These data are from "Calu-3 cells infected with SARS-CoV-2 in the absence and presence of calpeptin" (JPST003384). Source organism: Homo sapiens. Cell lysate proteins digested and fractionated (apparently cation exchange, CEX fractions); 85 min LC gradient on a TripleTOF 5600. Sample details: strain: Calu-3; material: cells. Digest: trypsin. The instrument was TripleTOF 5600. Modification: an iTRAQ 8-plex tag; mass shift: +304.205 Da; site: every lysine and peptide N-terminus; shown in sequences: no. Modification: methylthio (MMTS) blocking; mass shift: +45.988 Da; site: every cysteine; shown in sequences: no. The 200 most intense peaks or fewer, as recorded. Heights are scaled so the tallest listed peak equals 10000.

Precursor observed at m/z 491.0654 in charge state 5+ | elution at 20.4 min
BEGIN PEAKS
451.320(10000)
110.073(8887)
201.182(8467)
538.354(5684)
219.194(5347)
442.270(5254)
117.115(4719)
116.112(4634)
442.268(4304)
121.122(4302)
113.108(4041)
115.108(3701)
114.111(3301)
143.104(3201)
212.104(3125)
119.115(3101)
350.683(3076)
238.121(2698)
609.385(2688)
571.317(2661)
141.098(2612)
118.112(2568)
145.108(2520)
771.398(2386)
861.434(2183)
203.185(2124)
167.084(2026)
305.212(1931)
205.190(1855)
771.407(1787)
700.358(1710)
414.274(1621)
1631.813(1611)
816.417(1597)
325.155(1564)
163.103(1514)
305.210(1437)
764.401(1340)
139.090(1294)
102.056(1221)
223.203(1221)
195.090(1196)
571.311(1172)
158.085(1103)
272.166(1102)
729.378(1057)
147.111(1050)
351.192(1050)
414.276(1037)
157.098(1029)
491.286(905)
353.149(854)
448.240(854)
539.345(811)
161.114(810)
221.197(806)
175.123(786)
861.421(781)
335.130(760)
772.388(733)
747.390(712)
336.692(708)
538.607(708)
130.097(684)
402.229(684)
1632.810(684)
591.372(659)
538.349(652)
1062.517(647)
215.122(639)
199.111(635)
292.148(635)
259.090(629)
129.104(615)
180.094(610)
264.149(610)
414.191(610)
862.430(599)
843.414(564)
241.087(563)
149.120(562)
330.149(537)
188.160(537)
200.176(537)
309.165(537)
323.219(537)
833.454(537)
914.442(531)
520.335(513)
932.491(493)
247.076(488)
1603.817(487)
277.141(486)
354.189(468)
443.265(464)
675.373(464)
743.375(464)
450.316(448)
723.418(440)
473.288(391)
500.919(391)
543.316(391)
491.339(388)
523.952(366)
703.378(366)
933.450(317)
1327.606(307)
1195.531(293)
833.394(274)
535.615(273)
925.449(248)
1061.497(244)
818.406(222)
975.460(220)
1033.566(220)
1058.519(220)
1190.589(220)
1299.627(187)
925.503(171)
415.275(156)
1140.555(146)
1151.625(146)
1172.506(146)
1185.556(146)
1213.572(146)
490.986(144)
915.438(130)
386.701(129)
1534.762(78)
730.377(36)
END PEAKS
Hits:
- HEEAPGHRPTTNPNASK (99%)
Elemental formula: C90[13C]14H167N33[15N]2O33
Theoretical neutral mass: 2450.2876 Da
Explained intensity: 45%
Bond coverage: 11 of 16
Protein match: Cysteine and glycine-rich protein 1 (CSRP1, P21291)
Organism: Homo sapiens
Order not fixed by the main ion series: P5-G6, R8-N12
Ions assigned: imm. E at 102.056, imm. H at 110.073, reporter at 113.108, reporter at 114.111, reporter at 115.108, reporter at 116.112, reporter at 117.115, reporter at 118.112, reporter at 119.115, reporter at 121.122, whole tag at 305.212, b3++ at 350.683, y14^5 at 351.192, y5-NH3++ at 402.229, a1+ at 414.276, a1+ isotope at 415.275, b1+ at 442.270, int(PGHR) at 448.240, y1+ at 451.320, y2-H2O+ at 520.335, y2+ at 538.349, a2+ at 543.316, b2+ at 571.311, y3-H2O+ at 591.372, y3+ at 609.385, b3+ at 700.358, y4+ at 723.418, b4+ at 771.398, b12++ at 816.417, b6+ at 925.449, y15-NH3++ at 932.491, b7+ at 1062.517, a12+ at 1603.817, b12+ at 1631.813, b12+ isotope at 1632.810